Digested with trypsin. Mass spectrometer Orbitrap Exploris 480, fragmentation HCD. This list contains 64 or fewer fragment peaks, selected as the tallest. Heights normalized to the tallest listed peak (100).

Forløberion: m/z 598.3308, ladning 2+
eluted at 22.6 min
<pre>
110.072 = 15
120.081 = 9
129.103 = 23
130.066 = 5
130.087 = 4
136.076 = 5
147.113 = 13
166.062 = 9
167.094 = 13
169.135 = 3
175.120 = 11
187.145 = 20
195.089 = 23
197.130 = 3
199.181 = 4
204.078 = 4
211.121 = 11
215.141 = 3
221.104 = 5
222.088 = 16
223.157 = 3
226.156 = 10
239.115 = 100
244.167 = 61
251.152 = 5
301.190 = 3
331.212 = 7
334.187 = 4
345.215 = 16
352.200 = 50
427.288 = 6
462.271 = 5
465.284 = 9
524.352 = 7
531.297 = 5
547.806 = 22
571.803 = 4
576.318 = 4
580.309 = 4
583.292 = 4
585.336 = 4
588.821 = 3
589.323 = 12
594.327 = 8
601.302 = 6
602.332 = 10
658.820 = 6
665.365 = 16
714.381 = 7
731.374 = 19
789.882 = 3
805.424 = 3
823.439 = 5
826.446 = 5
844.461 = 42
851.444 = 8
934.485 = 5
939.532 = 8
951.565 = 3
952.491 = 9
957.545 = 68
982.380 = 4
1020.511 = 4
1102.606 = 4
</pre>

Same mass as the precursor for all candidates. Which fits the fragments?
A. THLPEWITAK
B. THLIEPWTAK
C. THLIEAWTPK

Candidate C, THLIEAWTPK.

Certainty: very high
Matched peaks:
- imm(H), 110.072
- y1-18, 129.103
- y1-17, 130.087
- y1, 147.113
- a2, 211.121
- b2-18, 221.104
- internal HL-28, 223.157
- y2-18, 226.156
- b2, 239.115
- y2, 244.167
- internal HL, 251.152
- b3-18, 334.187
- y3, 345.215
- b3, 352.200
- b4, 465.284
- y4, 531.297
- y9^2+, 547.806
- b5-18, 576.318
- p-18^2+, 589.323
- b5, 594.327
- y5, 602.332
- b6, 665.365
- y6, 731.374
- y7-18, 826.446
- y7, 844.461
- b7, 851.444
- b8-18, 934.485
- y8-18, 939.532
- b8, 952.491
- y8, 957.545